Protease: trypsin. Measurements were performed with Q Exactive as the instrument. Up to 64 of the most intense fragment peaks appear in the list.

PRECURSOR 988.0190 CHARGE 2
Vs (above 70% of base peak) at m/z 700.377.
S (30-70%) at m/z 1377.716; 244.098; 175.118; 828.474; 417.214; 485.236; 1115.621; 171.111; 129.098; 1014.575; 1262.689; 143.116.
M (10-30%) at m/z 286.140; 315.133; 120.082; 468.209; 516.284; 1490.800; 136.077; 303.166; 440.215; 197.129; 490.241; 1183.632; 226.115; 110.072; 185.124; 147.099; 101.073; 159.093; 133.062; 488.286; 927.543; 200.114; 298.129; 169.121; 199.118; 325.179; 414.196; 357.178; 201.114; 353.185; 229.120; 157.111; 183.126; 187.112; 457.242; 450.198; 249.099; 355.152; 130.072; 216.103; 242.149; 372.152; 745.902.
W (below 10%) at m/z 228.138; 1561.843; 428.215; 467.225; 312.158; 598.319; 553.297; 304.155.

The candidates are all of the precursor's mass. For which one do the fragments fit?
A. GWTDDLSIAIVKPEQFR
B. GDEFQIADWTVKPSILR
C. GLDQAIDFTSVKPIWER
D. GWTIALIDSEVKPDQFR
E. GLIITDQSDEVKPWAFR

Candidate C: GLDQAIDFTSVKPIWER. Count the b and y ions that match: 1 for A, 1 for B, 17 for C, 1 for D and 2 for E.

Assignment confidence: 99%
Fragment annotation: 700.377 -> y5, 1377.716 -> y11, 175.118 -> y1, 828.474 -> y6, 485.236 -> b5, 1115.621 -> y9, 171.111 -> b2, 1014.575 -> y8, 1262.689 -> y10, 143.116 -> a2, 286.140 -> b3, 120.082 -> immonium F, 468.209 -> b5-NH3, 1490.800 -> y12, 490.241 -> y3, 159.093 -> immonium W, 927.543 -> y7, 414.196 -> b4, 357.178 -> internal-LDQ, 229.120 -> internal-LD, 457.242 -> a5, 745.902 -> y12^2, 1561.843 -> y13, 428.215 -> internal-LDQA, 467.225 -> b5-H2O, 598.319 -> b6